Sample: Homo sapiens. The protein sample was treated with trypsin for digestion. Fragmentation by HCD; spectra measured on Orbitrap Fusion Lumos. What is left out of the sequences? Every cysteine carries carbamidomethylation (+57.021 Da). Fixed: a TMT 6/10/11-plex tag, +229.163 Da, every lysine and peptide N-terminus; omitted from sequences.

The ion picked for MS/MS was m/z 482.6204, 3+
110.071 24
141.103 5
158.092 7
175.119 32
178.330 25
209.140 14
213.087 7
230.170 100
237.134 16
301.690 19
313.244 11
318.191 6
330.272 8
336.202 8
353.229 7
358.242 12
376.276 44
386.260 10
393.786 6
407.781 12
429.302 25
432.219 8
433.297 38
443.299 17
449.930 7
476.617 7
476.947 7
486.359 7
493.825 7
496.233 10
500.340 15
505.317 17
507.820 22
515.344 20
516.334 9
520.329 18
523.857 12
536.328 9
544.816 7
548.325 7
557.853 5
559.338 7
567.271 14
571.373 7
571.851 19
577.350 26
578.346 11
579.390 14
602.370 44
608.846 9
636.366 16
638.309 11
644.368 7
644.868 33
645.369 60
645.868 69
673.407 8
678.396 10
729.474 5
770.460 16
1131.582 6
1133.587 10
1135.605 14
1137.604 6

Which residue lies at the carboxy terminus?
The residue is arginine (R).

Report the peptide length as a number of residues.
A total of 8 residues.

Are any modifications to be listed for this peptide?
None.

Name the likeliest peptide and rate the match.
QKVAEQER
Confidence in the match: secure
Other contenders: none

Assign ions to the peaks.
158.092 → y1-NH3
175.119 → y1
230.170 → whole tag
358.242 → b2++
407.781 → b3++
432.219 → y3
443.299 → b4++
476.617 → p-H2O+++
476.947 → p-NH3+++
507.820 → b5++
544.816 → y7++
571.851 → b6++
636.366 → b7++

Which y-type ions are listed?
y1, y3 and y7.

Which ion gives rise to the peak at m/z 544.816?
The peak at m/z 544.816 is the ion y7++, which here means the last 7 residues (KVAEQER), charge 2+.

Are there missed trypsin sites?
The number of missed sites is 1: after K2.

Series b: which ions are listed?
b2, b3, b4, b5, b6 and b7.